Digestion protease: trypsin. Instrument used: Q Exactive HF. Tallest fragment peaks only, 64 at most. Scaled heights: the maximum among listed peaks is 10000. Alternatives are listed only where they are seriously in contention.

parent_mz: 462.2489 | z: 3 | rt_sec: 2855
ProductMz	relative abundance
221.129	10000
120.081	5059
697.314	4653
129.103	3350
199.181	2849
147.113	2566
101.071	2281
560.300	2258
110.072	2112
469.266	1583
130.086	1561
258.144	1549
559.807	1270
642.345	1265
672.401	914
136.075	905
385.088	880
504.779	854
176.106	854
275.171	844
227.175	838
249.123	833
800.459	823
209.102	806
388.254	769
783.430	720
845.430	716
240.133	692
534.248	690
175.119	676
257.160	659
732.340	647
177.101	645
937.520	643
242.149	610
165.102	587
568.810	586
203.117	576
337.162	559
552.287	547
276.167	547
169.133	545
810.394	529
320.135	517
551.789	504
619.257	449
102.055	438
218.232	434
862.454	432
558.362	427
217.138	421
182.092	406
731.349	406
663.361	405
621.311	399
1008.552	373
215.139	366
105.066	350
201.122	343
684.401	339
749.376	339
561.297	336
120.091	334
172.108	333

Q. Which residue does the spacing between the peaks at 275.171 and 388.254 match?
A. A difference of 113.083 is observed; it matches leucine or isoleucine (L/I), residue mass 113.084.

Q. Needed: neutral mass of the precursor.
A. First m/z − 1.00728, then × 3: 1383.725 Da.

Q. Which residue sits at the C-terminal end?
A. Lysine, i.e. K.

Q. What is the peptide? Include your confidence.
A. TFQAHQNGLLQK, probability 99%

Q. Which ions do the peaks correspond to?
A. 147.11 y1, 275.17 y2, 388.25 y3, 558.36 y5, 672.40 y6, 800.46 y7, 937.52 y8, 469.27 y8++, 1008.55 y9, 504.78 y9++, 568.81 y10++, 642.35 y11++, 249.12 b2, 129.10 y1-H2O, 130.09 y1-NH3, 257.16 y2-H2O, 258.14 y2-NH3, 783.43 y7-NH3, 560.30 y10-NH3++, 221.13 a2, 199.18 int(LL-CO), 209.10 int(AH), 227.18 int(LL), 242.15 int(LQ), 337.16 int(QAH), 101.07 Imm-Q, 110.07 Imm-H, 120.08 Imm-F

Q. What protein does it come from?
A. Thioredoxin reductase 3 (Txnrd3, Q99MD6), residues 145 to 156.